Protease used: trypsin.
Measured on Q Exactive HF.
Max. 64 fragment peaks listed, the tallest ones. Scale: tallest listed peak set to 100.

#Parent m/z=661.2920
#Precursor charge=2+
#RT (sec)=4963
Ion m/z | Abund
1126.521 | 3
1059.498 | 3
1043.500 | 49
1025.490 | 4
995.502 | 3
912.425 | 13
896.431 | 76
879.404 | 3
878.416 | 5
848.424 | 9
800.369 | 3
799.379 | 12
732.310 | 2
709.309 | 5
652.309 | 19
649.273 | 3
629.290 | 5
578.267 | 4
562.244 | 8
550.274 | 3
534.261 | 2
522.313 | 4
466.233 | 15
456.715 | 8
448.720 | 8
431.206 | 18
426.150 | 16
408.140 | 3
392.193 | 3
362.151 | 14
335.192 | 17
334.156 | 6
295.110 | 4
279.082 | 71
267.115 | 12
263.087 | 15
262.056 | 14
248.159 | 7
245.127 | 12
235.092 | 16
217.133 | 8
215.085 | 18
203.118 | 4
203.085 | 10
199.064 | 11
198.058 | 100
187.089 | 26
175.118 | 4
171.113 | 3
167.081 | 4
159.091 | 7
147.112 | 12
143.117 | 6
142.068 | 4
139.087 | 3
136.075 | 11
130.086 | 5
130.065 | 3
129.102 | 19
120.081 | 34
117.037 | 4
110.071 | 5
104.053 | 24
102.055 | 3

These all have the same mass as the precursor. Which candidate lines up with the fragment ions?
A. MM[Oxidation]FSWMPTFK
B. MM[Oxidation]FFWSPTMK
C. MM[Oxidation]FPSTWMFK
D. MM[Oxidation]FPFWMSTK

Result: D, MM[Oxidation]FPFWMSTK. Matched b and y ion counts: 6 for A, 6 for B, 7 for C and 11 for D.

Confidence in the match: 0.85
Runners-up: M[Oxidation]MFPFWMSTK - 0.15
Labelled peaks, taking the likeliest candidate:
Imm-M: 104.053
Imm-F: 120.081
y(1)-H2O: 129.102
y(1)-NH3: 130.086
y(1): 147.112
Imm-W: 159.091
b(2)-CH4SO: 215.085
FP-CO internal: 217.133
FP internal: 245.127
y(2): 248.159
M[Oxidation]F-CO internal: 267.115
b(2): 279.082
M[Oxidation]F internal: 295.110
FW internal: 334.156
y(3): 335.192
b(3)-CH4SO: 362.151
FPF internal: 392.193
b(3)-H2O: 408.140
b(3): 426.150
PFW internal: 431.206
y(7)^2+: 448.720
y(4): 466.233
PFWM internal: 562.244
precursor-CH4SO^2+: 629.290
y(5): 652.309
y(6): 799.379
y(7)-H2O: 878.416
y(7)-NH3: 879.404
y(7): 896.431
y(8)-H2O: 1025.490
y(8): 1043.500